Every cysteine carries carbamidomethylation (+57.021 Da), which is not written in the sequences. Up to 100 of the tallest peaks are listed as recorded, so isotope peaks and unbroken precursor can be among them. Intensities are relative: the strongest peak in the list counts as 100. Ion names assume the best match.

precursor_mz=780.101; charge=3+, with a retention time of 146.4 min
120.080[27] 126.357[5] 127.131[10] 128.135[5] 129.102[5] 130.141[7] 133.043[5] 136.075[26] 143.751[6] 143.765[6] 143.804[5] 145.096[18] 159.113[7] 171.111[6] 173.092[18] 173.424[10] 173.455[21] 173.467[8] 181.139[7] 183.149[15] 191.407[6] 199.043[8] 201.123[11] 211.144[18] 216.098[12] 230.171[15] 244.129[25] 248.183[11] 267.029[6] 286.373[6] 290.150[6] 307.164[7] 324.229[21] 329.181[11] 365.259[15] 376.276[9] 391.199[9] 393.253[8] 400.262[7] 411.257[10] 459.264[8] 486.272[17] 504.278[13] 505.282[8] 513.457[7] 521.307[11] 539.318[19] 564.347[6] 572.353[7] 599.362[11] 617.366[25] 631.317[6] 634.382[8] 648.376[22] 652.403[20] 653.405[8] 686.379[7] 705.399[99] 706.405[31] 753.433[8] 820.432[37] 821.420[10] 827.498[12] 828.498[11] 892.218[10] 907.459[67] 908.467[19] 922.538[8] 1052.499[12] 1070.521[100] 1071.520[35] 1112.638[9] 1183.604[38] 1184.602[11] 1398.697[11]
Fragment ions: 181.139 -> y1 +R(+6), 365.259 -> y3 +AL, 648.376 -> y6 +PGE, 705.399 -> y7 +G, 820.432 -> y8 +D, 907.459 -> y9 +S, 1070.521 -> y10 +Y, 1183.604 -> y11 +I, 1398.697 -> y13 +SQ, 173.092 -> b2 +TA, 244.129 -> b3 +A, 391.199 -> b4 +F, 504.278 -> b5 +L, 617.366 -> b6 +L, 827.498 -> b8 +PI, 1052.499 -> y10-H2O, 486.272 -> b5-H2O, 599.362 -> b6-H2O, 145.096 -> a2, 183.149 -> internal LP-CO, 201.123 -> internal LS, 211.144 -> internal LP, 216.098 -> internal SQ, 290.150 -> internal AAF, 324.229 -> internal LLP, 329.181 -> internal LSQ, 539.318 -> internal PILSQ, 652.403 -> internal PILSQI, 120.080 -> imm. F, 136.075 -> imm. Y, 505.282 -> b5+i, 653.405 -> internal PILSQI+i, 706.405 -> y7+i, 828.498 -> b8+i, 908.467 -> y9+i, 1071.520 -> y10+i, 1184.602 -> y11+i
Hits: {"TAAFLLPILSQIYSDGPGEALR(+6)": 0.90}
PTMs: a heavy SILAC label on R22
Molecular formula: C101[13C]6H170N26O32
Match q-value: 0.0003
Protein match: ATP-dependent RNA helicase DDX3X (DDX3X, O00571)

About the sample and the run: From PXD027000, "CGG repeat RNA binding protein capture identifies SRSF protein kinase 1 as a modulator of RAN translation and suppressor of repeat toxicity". Origin (species): Homo sapiens. Proteins were proteolysed with trypsin. MS instrument: Orbitrap Fusion | fragmentation: HCD.